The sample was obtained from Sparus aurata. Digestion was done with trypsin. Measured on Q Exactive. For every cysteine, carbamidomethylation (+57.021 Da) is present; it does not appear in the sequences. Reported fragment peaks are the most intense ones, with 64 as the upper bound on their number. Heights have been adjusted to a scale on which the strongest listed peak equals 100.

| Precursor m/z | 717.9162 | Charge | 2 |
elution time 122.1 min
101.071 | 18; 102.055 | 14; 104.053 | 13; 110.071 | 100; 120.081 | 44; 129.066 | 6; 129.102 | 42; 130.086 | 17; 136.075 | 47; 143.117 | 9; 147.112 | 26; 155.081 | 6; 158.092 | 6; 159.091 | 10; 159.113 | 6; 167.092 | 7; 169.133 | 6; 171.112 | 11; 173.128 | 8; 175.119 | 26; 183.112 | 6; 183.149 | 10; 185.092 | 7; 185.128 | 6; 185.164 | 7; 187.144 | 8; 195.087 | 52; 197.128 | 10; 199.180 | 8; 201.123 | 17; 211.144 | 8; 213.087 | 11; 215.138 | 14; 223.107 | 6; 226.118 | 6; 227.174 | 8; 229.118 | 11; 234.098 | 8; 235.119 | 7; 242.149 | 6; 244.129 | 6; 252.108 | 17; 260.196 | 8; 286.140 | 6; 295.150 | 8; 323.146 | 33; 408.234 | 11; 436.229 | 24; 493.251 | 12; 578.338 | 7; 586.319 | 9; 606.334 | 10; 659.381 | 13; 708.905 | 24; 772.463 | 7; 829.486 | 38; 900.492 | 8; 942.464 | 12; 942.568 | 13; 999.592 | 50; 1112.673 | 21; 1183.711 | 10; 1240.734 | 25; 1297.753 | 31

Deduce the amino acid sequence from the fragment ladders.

A precursor at m/z 717.9162 with charge 2+ means a neutral mass of 1433.818 Da.

For the y series, read from the C-terminus and start from water plus a proton (19.018):
y1 175.119: +156.101 = R
y? 659.381: +484.262 = a gap that this step does not resolve
y? 772.463: +113.082 = L/I
y? 829.486: +57.023 = G
y? 942.568: +113.082 = L/I
y? 999.592: +57.024 = G
y? 1112.673: +113.081 = L/I
y? 1183.711: +71.038 = A
y? 1240.734: +57.023 = G
y? 1297.753: +57.019 = G
The whole peptide (MH+) lies 137.07 above the last y ion, matching H

b ladder, starting at 1.007 for a proton, read from the N-terminus:
b2 195.087: +194.080 = perhaps G + H (order unknown)
b3 252.108: +57.021 = G
b4 323.146: +71.038 = A
b5 436.229: +113.083 = L/I
b6 493.251: +57.022 = G
b7 606.334: +113.083 = L/I

Sequence with mass gaps: HGGALGLGL[484.262]R. Read L as L or I.

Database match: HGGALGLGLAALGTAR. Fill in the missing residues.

484.262 Da is AALGTA, whose residues add up to 484.265.
Peptide mass: 1433.810 Da (calculated).

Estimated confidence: fairly high
Explained peaks: y1 (175.12) | y7 (659.38) | y8 (772.46) | y9 (829.49) | y10 (942.57) | y11 (999.59) | y12 (1112.67) | y13 (1183.71) | y14 (1240.73) | y15 (1297.75) | b2 (195.09) | b3 (252.11) | b4 (323.15) | b5 (436.23) | b6 (493.25) | b7 (606.33) | y1-17 (158.09) | b3-18 (234.10) | a2 (167.09) | a4 (295.15) | a5 (408.23) | a7 (578.34) | p-18^2 (708.91) | int. GA-28 (101.07) | int. GA (129.07) | int. LG-28 (143.12) | int. LG (171.11) | int. AL (185.13) | int. GAL (242.15) | imm H (110.07)